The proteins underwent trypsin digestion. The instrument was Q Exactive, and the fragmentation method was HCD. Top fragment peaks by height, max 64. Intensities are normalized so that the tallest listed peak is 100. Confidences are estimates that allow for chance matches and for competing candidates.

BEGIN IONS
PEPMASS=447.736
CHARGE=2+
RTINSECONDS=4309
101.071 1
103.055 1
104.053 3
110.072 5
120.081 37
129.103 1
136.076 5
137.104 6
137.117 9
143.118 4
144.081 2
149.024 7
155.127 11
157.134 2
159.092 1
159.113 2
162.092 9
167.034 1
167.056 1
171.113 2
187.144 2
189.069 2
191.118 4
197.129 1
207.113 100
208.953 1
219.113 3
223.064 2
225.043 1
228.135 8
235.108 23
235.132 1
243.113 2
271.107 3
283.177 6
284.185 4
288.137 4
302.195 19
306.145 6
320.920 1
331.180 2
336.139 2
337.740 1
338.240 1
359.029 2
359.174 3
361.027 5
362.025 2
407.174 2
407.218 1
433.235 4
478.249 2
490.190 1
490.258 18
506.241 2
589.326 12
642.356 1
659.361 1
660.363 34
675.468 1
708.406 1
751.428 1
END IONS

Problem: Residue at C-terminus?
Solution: It is lysine (K).

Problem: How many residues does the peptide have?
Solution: Number of residues: 8.

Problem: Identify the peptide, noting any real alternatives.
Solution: SFAVGMFK[Label:13C(6)15N(2)]
Est. probability: 99%
Other contenders: none

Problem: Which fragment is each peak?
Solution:
155.13,y(1)
302.20,y(2)
433.24,y(3)
490.26,y(4)
589.33,y(5)
660.36,y(6)
235.11,b(2)
306.15,b(3)
137.12,y(1)-18
284.19,y(2)-18
288.14,b(3)-18
207.11,a(2)
143.12,int AV-28
171.11,int AV
189.07,int GM
191.12,int FA-28
219.11,int FA
228.14,int AVG
336.14,int GMF
359.17,int AVGM
104.05,M immonium
120.08,F immonium

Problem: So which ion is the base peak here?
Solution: The ion at m/z 207.113 is a(2), corresponding to the first 2 residues (SF), charge 1+, minus CO.